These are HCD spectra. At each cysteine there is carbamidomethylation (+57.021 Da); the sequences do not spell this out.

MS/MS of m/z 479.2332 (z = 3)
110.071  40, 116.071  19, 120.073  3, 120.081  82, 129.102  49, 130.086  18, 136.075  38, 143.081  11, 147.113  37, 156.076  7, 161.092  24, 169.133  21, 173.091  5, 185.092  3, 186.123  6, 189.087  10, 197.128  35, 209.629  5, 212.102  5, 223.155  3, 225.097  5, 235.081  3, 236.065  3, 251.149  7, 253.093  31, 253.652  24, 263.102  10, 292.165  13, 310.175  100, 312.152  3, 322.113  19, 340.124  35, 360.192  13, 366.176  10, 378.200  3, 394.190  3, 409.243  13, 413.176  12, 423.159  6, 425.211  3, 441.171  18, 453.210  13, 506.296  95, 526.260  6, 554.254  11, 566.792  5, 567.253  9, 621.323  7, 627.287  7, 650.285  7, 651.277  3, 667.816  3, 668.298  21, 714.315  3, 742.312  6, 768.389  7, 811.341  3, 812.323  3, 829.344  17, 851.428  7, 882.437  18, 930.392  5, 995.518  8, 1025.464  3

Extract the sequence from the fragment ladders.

The precursor ion at m/z 479.2332 carries charge 3+, so its neutral mass is 1434.678 Da.

In the y series, reading runs from the C-terminus and begins at water plus a proton (19.018):
y1 147.113: +128.095 = K
y2 310.175: +163.062 = Y
y3 409.243: +99.068 = V
y4 506.296: +97.053 = P
y5 621.323: +115.027 = D
y6 768.389: +147.066 = F
y7 882.437: +114.048 = N
y8 995.518: +113.081 = L/I
Delta mass, final y ion to intact peptide (MH+): 440.17 = an unread stretch

b series read N-terminus first; origin at a proton (1.007):
b2 189.087: +188.080 = a gap that fits G + M, or S + T (order open)
b4 441.171: +252.084 = a gap that fits D + H (order open)
b5 554.254: +113.083 = L/I
b6 668.298: +114.044 = N
b8 930.392: +262.094 = a gap that fits D + F, or M + M (order open)

These steps get as far as [gap 188.080][gap 252.084]LNFDPVYK, leaving the gaps open. Mass does not tell L from I, so L stands for either.

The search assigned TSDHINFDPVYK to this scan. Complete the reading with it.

188.080 = TS (calculated 188.080)
252.084 = DH (calculated 252.086)
Its calculated mass is 1434.678 Da, and the precursor gives 1434.678.

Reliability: confident, 99%
Labelled peaks: 310.175 -> y(2)+, 506.296 -> y(4)+, 120.081 -> immonium F, 129.102 -> y(1)-H2O+, 110.071 -> immonium H, 136.075 -> immonium Y, 147.113 -> y(1)+, 340.124 -> int. SDH, 197.128 -> int. PV, 253.093 -> int. DH, 161.092 -> a(2)+, 253.652 -> y(4)++, 668.298 -> b(6)+, 169.133 -> int. PV-CO, 322.113 -> int. SDH-H2O, 882.437 -> y(7)+, 130.086 -> y(1)-NH3+, 441.171 -> b(4)+, 453.210 -> int. SDHI, 409.243 -> y(3)+, 292.165 -> y(2)-H2O+, 360.192 -> int. PVY, 413.176 -> a(4)+, 554.254 -> b(5)+, 263.102 -> int. FD, 189.087 -> b(2)+, 366.176 -> int. DHI, 995.518 -> y(8)+, 621.323 -> y(5)+, 768.389 -> y(6)+, 251.149 -> int. HI, 650.285 -> b(6)-H2O+, 423.159 -> b(4)-H2O+, 526.260 -> a(5)+, 225.097 -> int. DH-CO, 930.392 -> b(8)+, 566.792 -> y(9)++, 651.277 -> b(6)-NH3+, 223.155 -> int. HI-CO, 312.152 -> int. DPV, 667.816 -> y(11)++